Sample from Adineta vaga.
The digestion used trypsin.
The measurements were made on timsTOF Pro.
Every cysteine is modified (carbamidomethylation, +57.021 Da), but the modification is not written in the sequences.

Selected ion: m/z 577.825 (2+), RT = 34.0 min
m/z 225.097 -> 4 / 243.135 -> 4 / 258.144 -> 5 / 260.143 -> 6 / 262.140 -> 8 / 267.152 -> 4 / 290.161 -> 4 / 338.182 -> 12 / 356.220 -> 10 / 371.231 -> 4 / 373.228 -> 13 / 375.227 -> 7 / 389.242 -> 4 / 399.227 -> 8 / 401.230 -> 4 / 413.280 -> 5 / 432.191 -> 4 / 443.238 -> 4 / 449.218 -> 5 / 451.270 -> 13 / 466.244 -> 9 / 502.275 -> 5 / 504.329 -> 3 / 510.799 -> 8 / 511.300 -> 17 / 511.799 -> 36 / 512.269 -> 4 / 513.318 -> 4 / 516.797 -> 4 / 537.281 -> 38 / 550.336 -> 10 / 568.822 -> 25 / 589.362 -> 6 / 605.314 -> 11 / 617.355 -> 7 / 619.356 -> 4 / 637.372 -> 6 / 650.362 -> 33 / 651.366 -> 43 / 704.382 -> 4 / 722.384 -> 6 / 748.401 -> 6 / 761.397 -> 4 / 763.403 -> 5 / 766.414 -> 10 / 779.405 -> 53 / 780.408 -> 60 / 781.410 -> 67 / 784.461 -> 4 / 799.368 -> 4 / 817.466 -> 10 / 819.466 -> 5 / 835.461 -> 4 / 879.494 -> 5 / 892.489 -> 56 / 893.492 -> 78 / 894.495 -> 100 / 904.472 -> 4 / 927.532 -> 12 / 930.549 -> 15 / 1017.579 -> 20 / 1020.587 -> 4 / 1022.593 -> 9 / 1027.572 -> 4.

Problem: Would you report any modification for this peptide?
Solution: Nope.

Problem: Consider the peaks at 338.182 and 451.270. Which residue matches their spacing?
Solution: Peak-to-peak difference 113.088; matches leucine or isoleucine (L/I), residue mass 113.084.

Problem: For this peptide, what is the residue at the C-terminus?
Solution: It is lysine (K).

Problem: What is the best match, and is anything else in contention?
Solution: HSLLVSELEK
Confidence: 99%
Could also be: none close

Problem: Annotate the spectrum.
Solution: 225.097 -> b2, 258.144 -> y2-H2O, 338.182 -> b3, 371.231 -> y3-H2O, 389.242 -> y3, 451.270 -> b4, 550.336 -> b5, 568.822 -> p-H2O²⁺, 605.314 -> y5, 619.356 -> b6-H2O, 637.372 -> b6, 704.382 -> y6, 748.401 -> b7-H2O, 766.414 -> b7, 817.466 -> y7, 879.494 -> b8, 930.549 -> y8, 1017.579 -> y9

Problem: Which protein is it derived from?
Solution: 40S ribosomal protein S7 (EDS130_LOCUS14143, A0A814FSQ2, Adineta ricciae), residues 122 to 131 (other genes whose proteins hold it: 7).